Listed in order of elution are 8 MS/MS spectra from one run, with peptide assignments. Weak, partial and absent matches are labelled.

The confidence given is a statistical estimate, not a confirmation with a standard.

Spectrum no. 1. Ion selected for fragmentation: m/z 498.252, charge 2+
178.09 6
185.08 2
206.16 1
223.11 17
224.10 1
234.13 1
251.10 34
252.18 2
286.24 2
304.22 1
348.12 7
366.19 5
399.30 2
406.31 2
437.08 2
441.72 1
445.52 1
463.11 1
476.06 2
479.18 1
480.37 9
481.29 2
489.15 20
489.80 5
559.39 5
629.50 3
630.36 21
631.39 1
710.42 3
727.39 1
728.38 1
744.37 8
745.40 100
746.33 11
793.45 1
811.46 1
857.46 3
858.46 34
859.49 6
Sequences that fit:
  HLDAC[Carbamidomethyl]ITR[Label:13C(6)15N(4)] (prob. 0.99)
Ion assignments: 185.08 (y_1); 223.11 (a_2); 251.10 (b_2); 286.24 (y_2); 348.12 (b_3-H2O); 366.19 (b_3); 399.30 (y_3); 489.15 (p-H2O++); 559.39 (y_4); 630.36 (y_5); 631.39 (y_5 isotope); 710.42 (b_6); 745.40 (y_6); 746.33 (y_6 isotope); 858.46 (y_7); 859.49 (y_7 isotope)

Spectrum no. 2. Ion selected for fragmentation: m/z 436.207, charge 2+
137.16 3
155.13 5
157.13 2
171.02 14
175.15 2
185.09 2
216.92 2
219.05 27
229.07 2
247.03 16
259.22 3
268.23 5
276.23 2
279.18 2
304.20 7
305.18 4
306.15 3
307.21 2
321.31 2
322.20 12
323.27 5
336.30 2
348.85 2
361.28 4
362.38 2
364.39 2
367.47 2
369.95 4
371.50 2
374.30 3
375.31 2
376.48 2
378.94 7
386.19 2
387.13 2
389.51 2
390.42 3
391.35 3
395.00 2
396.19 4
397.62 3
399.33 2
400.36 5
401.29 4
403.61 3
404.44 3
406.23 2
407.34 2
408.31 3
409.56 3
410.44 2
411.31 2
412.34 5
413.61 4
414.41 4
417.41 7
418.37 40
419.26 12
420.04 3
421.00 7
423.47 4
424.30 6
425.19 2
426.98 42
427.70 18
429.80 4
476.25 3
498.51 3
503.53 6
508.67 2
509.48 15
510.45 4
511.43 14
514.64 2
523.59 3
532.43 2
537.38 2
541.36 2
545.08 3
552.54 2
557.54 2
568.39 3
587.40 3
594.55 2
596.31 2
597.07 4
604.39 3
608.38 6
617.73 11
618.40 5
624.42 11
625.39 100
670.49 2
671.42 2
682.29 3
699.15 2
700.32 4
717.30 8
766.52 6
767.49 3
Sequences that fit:
  DMNDQLK[Label:13C(6)15N(2)] (prob. 0.99)
Ion assignments: 155.13 (y_1); 219.05 (a_2); 229.07 (b_2-H2O); 247.03 (b_2); 268.23 (y_2); 361.28 (b_3); 426.98 (p-H2O++); 476.25 (b_4); 511.43 (y_4); 625.39 (y_5); 700.32 (b_6-NH3); 717.30 (b_6)

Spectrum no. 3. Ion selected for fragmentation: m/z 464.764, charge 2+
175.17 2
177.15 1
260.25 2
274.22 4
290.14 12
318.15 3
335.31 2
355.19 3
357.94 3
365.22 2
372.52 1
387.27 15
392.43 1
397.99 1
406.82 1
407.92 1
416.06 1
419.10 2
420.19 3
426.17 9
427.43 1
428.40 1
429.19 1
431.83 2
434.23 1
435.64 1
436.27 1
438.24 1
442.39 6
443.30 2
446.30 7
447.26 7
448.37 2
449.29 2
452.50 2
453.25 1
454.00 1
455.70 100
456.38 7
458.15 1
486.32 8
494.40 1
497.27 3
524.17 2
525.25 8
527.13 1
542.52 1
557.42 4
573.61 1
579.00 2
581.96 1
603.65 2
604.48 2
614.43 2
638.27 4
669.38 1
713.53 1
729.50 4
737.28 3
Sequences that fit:
  QAN[Deamidated]GAVLVR (prob. 0.98)
Ion assignments: 274.22 (y_2); 355.19 (b_4-NH3); 365.22 (y_7++); 387.27 (y_3); 426.17 (b_5-NH3); 455.70 (p-H2O++); 486.32 (y_4); 525.25 (b_6-NH3); 557.42 (y_5); 638.27 (b_7-NH3); 729.50 (y_7)

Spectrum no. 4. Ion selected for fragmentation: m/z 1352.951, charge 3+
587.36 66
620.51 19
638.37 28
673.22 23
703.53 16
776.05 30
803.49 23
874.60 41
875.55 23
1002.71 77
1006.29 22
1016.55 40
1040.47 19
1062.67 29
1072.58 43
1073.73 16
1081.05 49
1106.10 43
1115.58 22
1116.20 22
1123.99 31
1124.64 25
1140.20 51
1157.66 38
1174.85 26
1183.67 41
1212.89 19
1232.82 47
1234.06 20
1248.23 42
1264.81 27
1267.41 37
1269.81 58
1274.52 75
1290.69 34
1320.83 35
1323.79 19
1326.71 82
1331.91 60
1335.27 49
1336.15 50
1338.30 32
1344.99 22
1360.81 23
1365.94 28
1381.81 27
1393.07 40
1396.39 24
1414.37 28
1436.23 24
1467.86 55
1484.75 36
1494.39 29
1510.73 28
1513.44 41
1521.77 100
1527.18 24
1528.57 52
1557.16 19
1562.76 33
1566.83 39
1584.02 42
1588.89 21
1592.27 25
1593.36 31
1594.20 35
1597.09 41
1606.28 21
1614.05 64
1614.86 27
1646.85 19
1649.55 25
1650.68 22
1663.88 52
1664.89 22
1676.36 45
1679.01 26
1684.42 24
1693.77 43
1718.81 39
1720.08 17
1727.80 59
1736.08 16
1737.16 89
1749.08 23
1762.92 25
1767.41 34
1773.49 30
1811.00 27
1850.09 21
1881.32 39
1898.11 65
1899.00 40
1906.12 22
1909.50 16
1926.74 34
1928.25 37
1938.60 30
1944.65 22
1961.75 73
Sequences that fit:
  K[Label:13C(6)15N(2)]SGSTGFGTSVNTSSNATSK[Label:13C(6)15N(2)]DESFTSNSSNAQATDSVSER[Label:13C(6)15N(4)] (prob. 0.90)
Ion assignments: 587.36 (y_5); 803.49 (y_7); 874.60 (y_8); 875.55 (y_8 isotope); 1002.71 (y_9); 1123.99 (b_23++); 1232.82 (b_13); 1248.23 (b_25++); 1274.52 (y_12); 1360.81 (y_26-H2O++); 1528.57 (b_31++); 1562.76 (y_15); 1592.27 (b_32++); 1614.05 (y_31++); 1646.85 (y_16-NH3); 1663.88 (y_16); 1664.89 (y_16 isotope); 1736.08 (b_35++); 1762.92 (b_19-NH3); 1811.00 (y_17); 1898.11 (y_18); 1899.00 (y_18 isotope)

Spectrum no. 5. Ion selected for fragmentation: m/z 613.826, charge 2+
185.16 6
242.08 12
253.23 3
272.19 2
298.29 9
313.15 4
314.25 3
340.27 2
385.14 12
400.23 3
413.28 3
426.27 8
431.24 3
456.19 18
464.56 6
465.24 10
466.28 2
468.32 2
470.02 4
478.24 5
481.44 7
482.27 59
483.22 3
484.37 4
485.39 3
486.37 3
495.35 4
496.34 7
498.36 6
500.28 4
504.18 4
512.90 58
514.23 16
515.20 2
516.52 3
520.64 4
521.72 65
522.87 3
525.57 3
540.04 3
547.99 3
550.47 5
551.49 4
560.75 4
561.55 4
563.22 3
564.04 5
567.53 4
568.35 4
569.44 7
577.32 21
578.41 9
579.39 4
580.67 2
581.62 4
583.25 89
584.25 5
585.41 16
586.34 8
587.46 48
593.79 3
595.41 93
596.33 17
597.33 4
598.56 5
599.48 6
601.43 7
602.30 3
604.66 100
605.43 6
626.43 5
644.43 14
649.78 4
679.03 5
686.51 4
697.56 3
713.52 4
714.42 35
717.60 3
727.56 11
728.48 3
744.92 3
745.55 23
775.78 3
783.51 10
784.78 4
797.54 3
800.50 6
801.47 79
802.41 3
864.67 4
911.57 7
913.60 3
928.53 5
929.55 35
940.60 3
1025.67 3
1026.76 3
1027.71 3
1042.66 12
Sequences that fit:
  AIIQSMTPAER[Label:13C(6)15N(4)] (prob. 0.99)
Ion assignments: 298.29 (b_3); 385.14 (y_3); 426.27 (b_4); 465.24 (y_4-NH3 or y_8++); 482.27 (y_4); 483.22 (y_4 isotope); 495.35 (b_5-H2O); 496.34 (b_5-NH3); 521.72 (y_9++); 583.25 (y_5); 584.25 (y_5 isotope); 604.66 (p-H2O++); 626.43 (b_6-H2O); 644.43 (b_6); 714.42 (y_6); 727.56 (b_7-H2O); 745.55 (b_7); 783.51 (y_7-H2O); 801.47 (y_7); 802.41 (y_7 isotope); 911.57 (y_8-H2O); 913.60 (b_9); 929.55 (y_8); 1042.66 (y_9 or b_10)

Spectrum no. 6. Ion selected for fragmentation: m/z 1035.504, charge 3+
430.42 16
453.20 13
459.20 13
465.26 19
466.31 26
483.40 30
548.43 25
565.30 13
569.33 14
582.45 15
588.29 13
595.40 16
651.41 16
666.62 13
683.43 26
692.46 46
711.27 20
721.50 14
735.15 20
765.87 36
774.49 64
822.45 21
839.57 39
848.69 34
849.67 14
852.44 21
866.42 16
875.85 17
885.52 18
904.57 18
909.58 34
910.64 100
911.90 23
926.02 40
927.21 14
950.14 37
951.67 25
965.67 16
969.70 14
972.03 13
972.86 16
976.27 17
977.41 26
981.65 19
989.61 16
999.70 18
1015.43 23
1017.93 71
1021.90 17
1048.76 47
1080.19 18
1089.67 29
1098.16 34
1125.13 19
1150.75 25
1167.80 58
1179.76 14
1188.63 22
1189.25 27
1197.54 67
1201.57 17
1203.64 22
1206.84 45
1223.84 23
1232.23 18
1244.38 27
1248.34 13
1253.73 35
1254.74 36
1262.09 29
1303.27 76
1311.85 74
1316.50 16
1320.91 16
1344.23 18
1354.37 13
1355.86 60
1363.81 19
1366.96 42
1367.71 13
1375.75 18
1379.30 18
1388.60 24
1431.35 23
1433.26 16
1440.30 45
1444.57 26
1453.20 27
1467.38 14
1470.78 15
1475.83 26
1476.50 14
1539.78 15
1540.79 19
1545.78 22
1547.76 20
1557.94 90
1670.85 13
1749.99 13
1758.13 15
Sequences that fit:
  AQQAAIK[Label:13C(6)15N(2)]EEASANNLSDTSQEAQEVQEAK[Label:13C(6)15N(2)] (prob. 0.99)
Ion assignments: 483.40 (y_4); 582.45 (y_5); 774.49 (b_15++); 839.57 (y_7); 848.69 (b_8); 849.67 (b_8 isotope); 875.85 (b_17++); 910.64 (y_8); 926.02 (b_18++); 950.14 (y_17++); 1048.76 (b_10); 1098.16 (b_21++); 1150.75 (y_10-NH3); 1167.80 (y_10); 1197.54 (b_23++); 1206.84 (b_12); 1254.74 (y_11); 1262.09 (y_23++ or b_24++); 1311.85 (b_25++); 1320.91 (b_13); 1355.86 (y_12); 1366.96 (b_26-H2O++); 1375.75 (b_26++); 1431.35 (b_27-H2O++); 1440.30 (b_27++); 1470.78 (y_13); 1475.83 (b_28++); 1557.94 (y_14); 1749.99 (b_17)

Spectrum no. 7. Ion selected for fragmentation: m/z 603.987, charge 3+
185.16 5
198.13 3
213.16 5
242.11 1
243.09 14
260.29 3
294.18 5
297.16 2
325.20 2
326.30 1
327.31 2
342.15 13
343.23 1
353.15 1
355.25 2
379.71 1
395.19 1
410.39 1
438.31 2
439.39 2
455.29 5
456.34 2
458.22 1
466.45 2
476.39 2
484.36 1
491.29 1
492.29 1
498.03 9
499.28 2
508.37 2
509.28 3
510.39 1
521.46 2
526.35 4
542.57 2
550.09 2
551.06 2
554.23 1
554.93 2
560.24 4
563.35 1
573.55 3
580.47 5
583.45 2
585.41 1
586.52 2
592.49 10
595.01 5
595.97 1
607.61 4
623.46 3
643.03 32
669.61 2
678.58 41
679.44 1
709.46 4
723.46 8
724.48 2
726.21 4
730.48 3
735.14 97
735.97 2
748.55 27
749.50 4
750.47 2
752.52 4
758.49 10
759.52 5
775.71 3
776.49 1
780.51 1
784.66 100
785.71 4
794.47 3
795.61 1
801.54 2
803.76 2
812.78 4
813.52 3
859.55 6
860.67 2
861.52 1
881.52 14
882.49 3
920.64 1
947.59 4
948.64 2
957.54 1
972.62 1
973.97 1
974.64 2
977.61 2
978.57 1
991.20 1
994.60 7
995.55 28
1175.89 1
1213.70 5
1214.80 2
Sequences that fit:
  [Carbamidomethyl]-GQVLAAPGSITPHTEFK (prob. 0.55)
Ion assignments: 243.09 (b_2); 294.18 (y_2); 342.15 (b_3); 455.29 (b_4); 456.34 (b_4 isotope); 509.28 (b_5-NH3); 510.39 (b_5-NH3 isotope); 526.35 (b_5); 607.61 (y_11++); 643.03 (y_12++); 678.58 (y_13++); 735.14 (y_14++); 758.49 (y_6); 759.52 (y_6 isotope); 784.66 (y_15++); 859.55 (y_7); 860.67 (y_7 isotope); 1213.70 (y_11); 1214.80 (y_11 isotope)

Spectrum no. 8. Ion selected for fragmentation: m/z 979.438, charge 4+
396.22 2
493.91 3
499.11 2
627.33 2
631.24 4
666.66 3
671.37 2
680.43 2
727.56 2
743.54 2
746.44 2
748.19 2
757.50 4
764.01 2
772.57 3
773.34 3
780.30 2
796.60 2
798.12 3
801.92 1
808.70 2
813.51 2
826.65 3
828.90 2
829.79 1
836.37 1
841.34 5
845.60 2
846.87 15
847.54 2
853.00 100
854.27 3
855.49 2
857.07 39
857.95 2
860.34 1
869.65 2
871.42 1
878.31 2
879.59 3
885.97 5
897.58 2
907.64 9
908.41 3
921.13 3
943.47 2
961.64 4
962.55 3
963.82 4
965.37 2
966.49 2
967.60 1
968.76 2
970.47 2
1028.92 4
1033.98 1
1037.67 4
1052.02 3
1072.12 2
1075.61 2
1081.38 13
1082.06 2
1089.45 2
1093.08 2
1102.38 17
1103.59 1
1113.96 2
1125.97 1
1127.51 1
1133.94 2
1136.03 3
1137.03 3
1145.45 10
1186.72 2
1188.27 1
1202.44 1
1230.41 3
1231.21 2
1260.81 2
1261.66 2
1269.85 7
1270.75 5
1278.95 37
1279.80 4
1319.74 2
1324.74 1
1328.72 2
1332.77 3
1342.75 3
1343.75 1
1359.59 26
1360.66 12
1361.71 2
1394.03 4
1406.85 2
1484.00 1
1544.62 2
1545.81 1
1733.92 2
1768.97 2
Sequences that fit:
  TTDYEK[Label:13C(6)15N(2)]QEQEVPGLQSEMTPAPDC[Carbamidomethyl]GETSYQGHQR[Label:13C(6)15N(4)] (prob. 0.90)
Ion assignments: 680.43 (b_11++); 746.44 (b_6); 757.50 (b_13++); 846.87 (y_23-H2O+++); 853.00 (y_23+++); 857.07 (y_15++); 885.97 (y_24+++); 907.64 (y_16++); 1037.67 (y_18++); 1072.12 (y_19-H2O++); 1081.38 (y_19++); 1102.38 (b_19++); 1136.03 (y_20-H2O++); 1145.45 (y_20++); 1278.95 (y_23++); 1359.59 (b_11); 1360.66 (b_11 isotope)

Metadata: The specimen is from Staphylococcus aureus subsp. aureus str. Newman. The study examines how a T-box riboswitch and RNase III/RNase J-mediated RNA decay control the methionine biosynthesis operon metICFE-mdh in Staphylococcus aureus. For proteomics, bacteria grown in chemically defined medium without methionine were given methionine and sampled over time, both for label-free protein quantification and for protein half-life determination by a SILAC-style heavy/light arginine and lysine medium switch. The digestion used trypsin. Dissociation method: CID. Fragment masses are of low resolution, good to about 0.5 m/z.